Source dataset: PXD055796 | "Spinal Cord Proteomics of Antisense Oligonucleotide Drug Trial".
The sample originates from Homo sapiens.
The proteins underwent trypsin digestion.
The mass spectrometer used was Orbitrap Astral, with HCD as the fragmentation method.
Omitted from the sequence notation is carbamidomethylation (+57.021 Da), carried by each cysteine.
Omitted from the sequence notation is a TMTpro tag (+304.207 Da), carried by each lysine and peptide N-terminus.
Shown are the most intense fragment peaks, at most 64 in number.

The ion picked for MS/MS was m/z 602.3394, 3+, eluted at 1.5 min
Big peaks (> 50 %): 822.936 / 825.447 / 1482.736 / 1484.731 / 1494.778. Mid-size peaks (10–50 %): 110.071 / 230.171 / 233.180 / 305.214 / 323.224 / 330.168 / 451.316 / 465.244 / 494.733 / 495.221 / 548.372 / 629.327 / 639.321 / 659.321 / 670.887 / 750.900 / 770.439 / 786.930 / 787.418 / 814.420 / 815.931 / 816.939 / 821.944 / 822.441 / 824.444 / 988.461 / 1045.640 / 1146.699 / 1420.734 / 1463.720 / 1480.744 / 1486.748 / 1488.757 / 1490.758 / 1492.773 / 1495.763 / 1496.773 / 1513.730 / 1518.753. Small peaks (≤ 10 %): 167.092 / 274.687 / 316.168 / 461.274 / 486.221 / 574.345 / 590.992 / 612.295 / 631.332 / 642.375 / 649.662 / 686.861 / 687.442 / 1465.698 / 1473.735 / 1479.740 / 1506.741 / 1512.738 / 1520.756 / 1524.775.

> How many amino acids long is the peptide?
10 amino acid residues.

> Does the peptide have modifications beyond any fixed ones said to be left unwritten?
No modification to report.

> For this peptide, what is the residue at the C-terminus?
Lysine, K.

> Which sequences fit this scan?
CGHTNNLRPK (prob. 99%)

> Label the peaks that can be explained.
451.316 y1; 548.372 y2; 274.687 y2 2+; 1045.640 y6; 1146.699 y7; 642.375 y8 2+; 670.887 y9 2+; 465.244 b1; 659.321 b3; 330.168 b3 2+; 988.461 b6; 494.733 b6 2+; 629.327 b8 2+; 687.442 y3-NH3; 486.221 b6-NH3 2+; 631.332 a3; 110.071 Imm-H; 305.214 intact tag